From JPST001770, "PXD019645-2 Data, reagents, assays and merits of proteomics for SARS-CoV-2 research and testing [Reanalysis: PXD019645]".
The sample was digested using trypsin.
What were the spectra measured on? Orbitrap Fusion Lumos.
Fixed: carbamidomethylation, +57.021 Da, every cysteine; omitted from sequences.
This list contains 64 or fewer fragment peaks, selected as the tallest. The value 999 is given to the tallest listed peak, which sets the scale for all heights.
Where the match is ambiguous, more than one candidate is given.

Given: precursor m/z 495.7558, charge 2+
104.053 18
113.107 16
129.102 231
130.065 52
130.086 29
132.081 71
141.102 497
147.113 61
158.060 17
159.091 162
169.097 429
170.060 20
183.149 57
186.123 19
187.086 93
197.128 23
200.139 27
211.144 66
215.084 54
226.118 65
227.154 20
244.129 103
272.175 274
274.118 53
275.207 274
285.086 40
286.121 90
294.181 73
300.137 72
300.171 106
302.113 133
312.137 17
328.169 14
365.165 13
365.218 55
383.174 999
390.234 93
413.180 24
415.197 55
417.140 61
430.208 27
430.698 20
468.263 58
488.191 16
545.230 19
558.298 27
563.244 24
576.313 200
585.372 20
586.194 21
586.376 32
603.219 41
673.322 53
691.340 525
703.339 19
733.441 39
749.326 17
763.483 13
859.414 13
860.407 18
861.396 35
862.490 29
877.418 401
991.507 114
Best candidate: LWDWDKK (99%)
Mods: none
Molecular formula: C48H67N11O12
Mass error: -0.0 ppm
Matched intensity: 41%
Bond coverage: 6 of 6
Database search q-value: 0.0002
Matched peaks:
104.053 18 unassigned
113.107 16 unassigned
129.102 231 y1-H2O
130.065 52 unassigned
130.086 29 y1-NH3
132.081 71 unassigned
141.102 497 unassigned
147.113 61 y1
158.060 17 unassigned
159.091 162 immonium W
169.097 429 unassigned
170.060 20 unassigned
183.149 57 unassigned
186.123 19 unassigned
187.086 93 unassigned
197.128 23 unassigned
200.139 27 unassigned
211.144 66 unassigned
215.084 54 unassigned
226.118 65 unassigned
227.154 20 unassigned
244.129 103 unassigned
272.175 274 a2
274.118 53 unassigned
275.207 274 y2
285.086 40 unassigned
286.121 90 unassigned
294.181 73 unassigned
300.137 72 unassigned
300.171 106 b2
302.113 133 unassigned
312.137 17 unassigned
328.169 14 unassigned
365.165 13 unassigned
365.218 55 unassigned
383.174 999 unassigned
390.234 93 y3
413.180 24 unassigned
415.197 55 b3
417.140 61 internal DWD
430.208 27 y6-H2O^2
430.698 20 y6-NH3^2
468.263 58 unassigned
488.191 16 internal WDW
545.230 19 internal DWDK
558.298 27 y4-H2O
563.244 24 unassigned
576.313 200 y4
585.372 20 unassigned
586.194 21 unassigned
586.376 32 unassigned
603.219 41 internal WDWD
673.322 53 unassigned
691.340 525 y5
703.339 19 unassigned
733.441 39 unassigned
749.326 17 unassigned
763.483 13 unassigned
859.414 13 y6-H2O
860.407 18 unassigned
861.396 35 unassigned
862.490 29 unassigned
877.418 401 y6
991.507 114 unassigned